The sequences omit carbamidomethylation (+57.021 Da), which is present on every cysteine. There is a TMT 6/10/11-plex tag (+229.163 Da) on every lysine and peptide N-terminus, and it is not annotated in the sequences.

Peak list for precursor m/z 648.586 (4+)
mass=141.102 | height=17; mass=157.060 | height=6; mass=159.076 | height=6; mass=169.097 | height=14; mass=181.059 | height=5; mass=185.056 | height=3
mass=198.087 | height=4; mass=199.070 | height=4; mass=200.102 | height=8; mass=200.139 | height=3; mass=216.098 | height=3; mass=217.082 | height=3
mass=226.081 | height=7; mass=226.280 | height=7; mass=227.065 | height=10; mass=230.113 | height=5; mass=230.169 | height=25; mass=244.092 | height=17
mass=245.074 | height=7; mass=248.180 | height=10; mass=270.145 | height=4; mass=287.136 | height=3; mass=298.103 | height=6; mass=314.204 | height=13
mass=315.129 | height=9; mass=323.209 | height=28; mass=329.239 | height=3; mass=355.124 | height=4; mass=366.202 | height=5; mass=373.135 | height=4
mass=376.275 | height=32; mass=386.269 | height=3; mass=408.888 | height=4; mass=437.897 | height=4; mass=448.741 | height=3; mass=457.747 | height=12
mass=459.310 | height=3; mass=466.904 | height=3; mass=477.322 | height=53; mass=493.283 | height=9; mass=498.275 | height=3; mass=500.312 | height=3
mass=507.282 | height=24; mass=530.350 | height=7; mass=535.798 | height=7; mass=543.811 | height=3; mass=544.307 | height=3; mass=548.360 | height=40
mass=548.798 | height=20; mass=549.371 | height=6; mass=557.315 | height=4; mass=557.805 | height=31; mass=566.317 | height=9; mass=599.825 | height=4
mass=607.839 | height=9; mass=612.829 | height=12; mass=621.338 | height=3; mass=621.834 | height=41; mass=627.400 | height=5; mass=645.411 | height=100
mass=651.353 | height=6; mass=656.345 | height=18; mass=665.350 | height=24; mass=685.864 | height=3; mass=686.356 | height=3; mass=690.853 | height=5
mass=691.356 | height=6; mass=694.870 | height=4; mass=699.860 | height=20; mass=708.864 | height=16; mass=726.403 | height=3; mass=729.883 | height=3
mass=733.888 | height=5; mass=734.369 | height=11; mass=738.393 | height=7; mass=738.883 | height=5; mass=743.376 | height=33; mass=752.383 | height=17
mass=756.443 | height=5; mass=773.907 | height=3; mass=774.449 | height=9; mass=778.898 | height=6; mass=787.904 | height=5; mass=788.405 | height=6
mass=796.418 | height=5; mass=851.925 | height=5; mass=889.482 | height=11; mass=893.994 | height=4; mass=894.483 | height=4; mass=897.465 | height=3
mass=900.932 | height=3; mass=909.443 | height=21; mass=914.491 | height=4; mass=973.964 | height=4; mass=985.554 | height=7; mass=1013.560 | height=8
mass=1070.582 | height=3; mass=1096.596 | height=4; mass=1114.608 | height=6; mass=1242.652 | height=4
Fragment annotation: 141.102 int(PA-28) | 159.076 int(SA) | 169.097 int(PA) | 198.087 int(QS-18) | 200.102 int(AQ) | 216.098 int(QS) | 230.113 int(TQ) | 230.169 tag ion | 244.092 int(QD) | 270.145 int(PAT) | 287.136 int(SAQ) | 314.204 y4-18^2 | 315.129 int(AQD) | 323.209 y4^2 | 355.124 int(QDE-18) | 373.135 int(QDE) | 376.275 y1 | 386.269 b1 | 448.741 b6-18^2 | 457.747 b6^2 | 459.310 y2-18 | 477.322 y2 | 498.275 b7-18^2 | 500.312 b2 | 507.282 b7^2 | 530.350 y3-18 | 548.360 y3 | 548.798 b8-18^2 | 557.805 b8^2 | 612.829 b9-18^2 | 621.834 b9^2 | 627.400 y4-18 | 645.411 y4 | 656.345 b10-18^2 | 665.350 b10^2 | 699.860 b11-18^2 | 708.864 b11^2 | 726.403 b4 | 743.376 b12-18^2 | 752.383 b12^2 | 756.443 y5-18 | 774.449 y5 | 778.898 b13-18^2 | 787.904 b13^2 | 788.405 b13^2 13C | 851.925 b14^2 | 889.482 y6 | 897.465 b6-17 | 900.932 b15-17^2 | 909.443 b15^2 | 914.491 b6 | 973.964 b16^2 | 1013.560 b7 | 1096.596 b8-18 | 1114.608 b8 | 1242.652 b9
Candidate: RNPETSVTQSSSAQDEPATK
Conf.: confident, 99%
Could also be: none found
Elemental formula: C101[13C]8H181N29[15N]2O41
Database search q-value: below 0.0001
Organism: Homo sapiens
Measured neutral mass: 2590.315 Da

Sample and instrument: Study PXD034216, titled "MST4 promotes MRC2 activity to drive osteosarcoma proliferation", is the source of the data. Taxon: Homo sapiens. Sample conditions: strain: SaOS-2; material: osteosarcoma cells; tmt mix: MST4 overexpression and empty vector control, three replicates each. Enzyme used for proteolysis: trypsin. Fragment spectra were generated by HCD and measured on Orbitrap Fusion.